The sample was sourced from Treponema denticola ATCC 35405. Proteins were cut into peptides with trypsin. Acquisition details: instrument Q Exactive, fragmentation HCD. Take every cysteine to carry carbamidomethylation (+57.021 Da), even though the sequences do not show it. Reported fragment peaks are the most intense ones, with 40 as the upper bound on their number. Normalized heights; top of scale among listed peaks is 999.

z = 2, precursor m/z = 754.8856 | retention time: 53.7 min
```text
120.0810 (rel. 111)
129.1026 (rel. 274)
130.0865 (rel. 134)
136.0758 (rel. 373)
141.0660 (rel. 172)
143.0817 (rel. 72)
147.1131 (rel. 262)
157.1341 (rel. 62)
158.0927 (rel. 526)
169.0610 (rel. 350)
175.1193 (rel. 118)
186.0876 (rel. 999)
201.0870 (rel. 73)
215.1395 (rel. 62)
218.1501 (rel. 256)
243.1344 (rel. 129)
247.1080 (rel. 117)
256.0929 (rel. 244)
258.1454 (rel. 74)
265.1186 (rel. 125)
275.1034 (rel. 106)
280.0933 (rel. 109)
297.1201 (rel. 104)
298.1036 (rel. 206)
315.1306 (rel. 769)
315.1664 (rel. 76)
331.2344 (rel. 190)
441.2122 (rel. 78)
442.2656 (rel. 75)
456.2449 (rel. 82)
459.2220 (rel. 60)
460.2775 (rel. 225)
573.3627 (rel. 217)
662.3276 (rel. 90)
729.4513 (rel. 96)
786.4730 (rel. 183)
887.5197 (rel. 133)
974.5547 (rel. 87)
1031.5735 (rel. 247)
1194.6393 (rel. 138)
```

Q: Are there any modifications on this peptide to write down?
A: No, none.

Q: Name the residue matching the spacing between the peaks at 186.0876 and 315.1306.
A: The interval measures 129.0430 and matches glutamate (E), residue mass 129.0426.

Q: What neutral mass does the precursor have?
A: The value is 1507.757 Da, the product of (m/z − 1.00728) and 2.

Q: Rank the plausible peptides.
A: NAEYGSTGGVIEIAK
Assignment confidence: 99%
Next best: none

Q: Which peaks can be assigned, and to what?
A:
* 129.1026 = y1-H2O
* 130.0865 = y1-NH3
* 136.0758 = immonium Y
* 147.1131 = y1
* 158.0927 = a2
* 169.0610 = b2-NH3
* 186.0876 = b2
* 201.0870 = internal AE
* 215.1395 = internal IE-CO
* 218.1501 = y2
* 243.1344 = internal IE
* 297.1201 = b3-H2O
* 298.1036 = b3-NH3
* 315.1306 = b3
* 315.1664 = internal TGGV
* 331.2344 = y3
* 442.2656 = y4-H2O
* 460.2775 = y4
* 573.3627 = y5
* 729.4513 = y7
* 786.4730 = y8
* 887.5197 = y9
* 974.5547 = y10
* 1031.5735 = y11
* 1194.6393 = y12

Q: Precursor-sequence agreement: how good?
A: The error is +3.2 ppm relative to the theoretical m/z of 754.8832.